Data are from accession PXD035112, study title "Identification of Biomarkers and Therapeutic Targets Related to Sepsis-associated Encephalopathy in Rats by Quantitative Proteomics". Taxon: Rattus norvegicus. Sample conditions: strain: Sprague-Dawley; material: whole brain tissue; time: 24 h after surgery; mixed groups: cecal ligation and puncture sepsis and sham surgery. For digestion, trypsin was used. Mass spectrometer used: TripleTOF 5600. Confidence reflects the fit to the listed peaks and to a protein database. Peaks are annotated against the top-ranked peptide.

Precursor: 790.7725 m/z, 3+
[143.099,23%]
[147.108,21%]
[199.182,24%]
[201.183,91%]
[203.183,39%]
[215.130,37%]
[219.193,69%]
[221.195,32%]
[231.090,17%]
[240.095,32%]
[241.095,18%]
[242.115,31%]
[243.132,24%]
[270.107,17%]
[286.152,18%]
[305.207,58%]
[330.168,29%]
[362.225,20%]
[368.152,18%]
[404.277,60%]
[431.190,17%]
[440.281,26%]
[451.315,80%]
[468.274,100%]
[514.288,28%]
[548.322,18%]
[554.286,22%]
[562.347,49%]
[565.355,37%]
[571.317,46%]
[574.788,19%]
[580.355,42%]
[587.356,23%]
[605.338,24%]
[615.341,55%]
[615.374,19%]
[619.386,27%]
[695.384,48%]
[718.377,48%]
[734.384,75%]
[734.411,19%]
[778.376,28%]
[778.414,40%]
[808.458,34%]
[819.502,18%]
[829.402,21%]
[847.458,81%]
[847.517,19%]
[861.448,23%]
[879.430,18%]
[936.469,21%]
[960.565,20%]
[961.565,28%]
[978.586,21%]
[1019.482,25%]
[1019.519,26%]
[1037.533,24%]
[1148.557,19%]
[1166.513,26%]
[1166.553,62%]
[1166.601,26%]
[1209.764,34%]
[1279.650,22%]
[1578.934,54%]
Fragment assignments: y_1+ 451.315; y_2+ 580.355; y_3+ 695.384; y_4+ 808.458; y_6+ 978.586; b_1+ 468.274; b_2+ 615.341; b_3+ 778.414; b_5+ 936.469; b_6+ 1037.533; b_7+ 1166.553; b_8+ 1279.650; y_2-H2O+ 562.347; y_6-H2O+ 960.565; y_6-NH3+ 961.565; b_4-H2O+ 861.448; b_6-H2O+ 1019.519; b_7-H2O+ 1148.557; a_1+ 440.281; a_2+ 587.356
ID: [iTRAQ8plex]-YFYTGTEILGLIDEK[iTRAQ8plex] - 99%
PTMs: an iTRAQ 8-plex tag on the N-terminus and an iTRAQ 8-plex tag on K15
Formula: C97[13C]14H172N22[15N]2O32
Theoretical neutral mass: 2369.2980 Da
Precursor mass error: -1.0 ppm
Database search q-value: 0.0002
Measured neutral mass: 2369.296 Da
Order taken from the database: T4-G5, G10-L11